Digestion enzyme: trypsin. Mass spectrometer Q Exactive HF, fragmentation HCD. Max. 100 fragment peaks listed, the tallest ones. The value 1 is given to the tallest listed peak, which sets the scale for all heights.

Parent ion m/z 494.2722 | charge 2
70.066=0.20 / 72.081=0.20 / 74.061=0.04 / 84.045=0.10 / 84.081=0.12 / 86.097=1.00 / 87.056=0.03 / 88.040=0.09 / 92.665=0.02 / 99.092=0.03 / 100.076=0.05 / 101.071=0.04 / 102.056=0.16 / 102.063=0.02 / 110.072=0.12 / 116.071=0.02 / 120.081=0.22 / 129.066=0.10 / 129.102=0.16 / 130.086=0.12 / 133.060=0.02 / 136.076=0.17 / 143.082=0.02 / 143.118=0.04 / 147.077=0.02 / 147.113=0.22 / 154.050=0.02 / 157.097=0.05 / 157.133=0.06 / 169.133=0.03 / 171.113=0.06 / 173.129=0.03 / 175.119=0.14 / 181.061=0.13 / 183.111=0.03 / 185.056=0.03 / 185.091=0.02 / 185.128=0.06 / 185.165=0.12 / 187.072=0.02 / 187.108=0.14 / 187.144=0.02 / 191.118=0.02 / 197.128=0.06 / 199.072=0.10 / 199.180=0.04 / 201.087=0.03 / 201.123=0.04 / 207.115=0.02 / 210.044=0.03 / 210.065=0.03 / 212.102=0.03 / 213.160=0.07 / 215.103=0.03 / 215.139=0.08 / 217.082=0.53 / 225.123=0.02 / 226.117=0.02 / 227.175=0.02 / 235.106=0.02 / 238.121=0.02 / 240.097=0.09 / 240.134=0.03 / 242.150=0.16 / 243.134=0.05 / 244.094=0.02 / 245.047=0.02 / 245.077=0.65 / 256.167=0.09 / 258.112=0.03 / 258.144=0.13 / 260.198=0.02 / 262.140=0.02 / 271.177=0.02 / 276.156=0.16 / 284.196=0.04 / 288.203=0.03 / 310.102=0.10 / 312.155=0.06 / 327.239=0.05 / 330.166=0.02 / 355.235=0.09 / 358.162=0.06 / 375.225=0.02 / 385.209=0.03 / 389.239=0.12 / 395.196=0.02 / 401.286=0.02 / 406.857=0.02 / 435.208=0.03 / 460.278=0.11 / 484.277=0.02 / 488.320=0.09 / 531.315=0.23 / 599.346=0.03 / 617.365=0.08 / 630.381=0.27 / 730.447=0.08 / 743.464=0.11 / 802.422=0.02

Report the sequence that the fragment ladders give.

Precursor neutral mass is 986.530 Da (m/z 494.2722, charge state 2+).

Stepping through the y ions from the C-terminus, beginning from water plus a proton (19.018):
y1 147.113: +128.095 = K
y2 276.156: +129.043 = E
y3 389.239: +113.083 = L/I
y4 460.278: +71.039 = A
y5 531.315: +71.037 = A
y6 630.381: +99.066 = V
y7 743.464: +113.083 = L/I
Delta (MH+ - last y): 244.07 = a gap, perhaps D + E, or M(+15.99) + P

In the b series, reading runs from the N-terminus and begins at a proton (1.007):
b2 245.077: +244.070 = a gap, perhaps D + E, or M(+15.99) + P
b3 358.162: +113.085 = L/I

These steps get as far as [244.070 Da]LVAALEK, leaving the gaps open. L stands for leucine or isoleucine, which have the same mass.

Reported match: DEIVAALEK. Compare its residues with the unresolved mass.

Gap 244.070 -> DE (244.070)
Whole peptide: calculated 986.528 Da, measured 986.530.

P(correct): 0.99
Fragment assignments: Imm-V (72.081), Imm-E-H2O (84.045), Imm-K-NH3 (84.081), Imm-L/I (86.097), a1 (88.040), Imm-E (102.056), y1-H2O (129.102), y1-NH3 (130.086), internal AA (143.082), internal VA-CO (143.118), y1 (147.113), internal AL-CO (157.133), internal VA (171.113), internal AL (185.128), internal IV-CO (185.165), internal IV (213.160), internal EI-CO (215.139), a2 (217.082), internal EI-H2O (225.123), internal VAA (242.150), internal EI (243.134), b2 (245.077), internal AAL (256.167), y2-H2O (258.144), y2 (276.156), internal IVA (284.196), a3 (330.166), internal IVAA (355.235), b3 (358.162), internal AALE (385.209), y3 (389.239), y4 (460.278), y5 (531.315), y6 (630.381), y7 (743.464)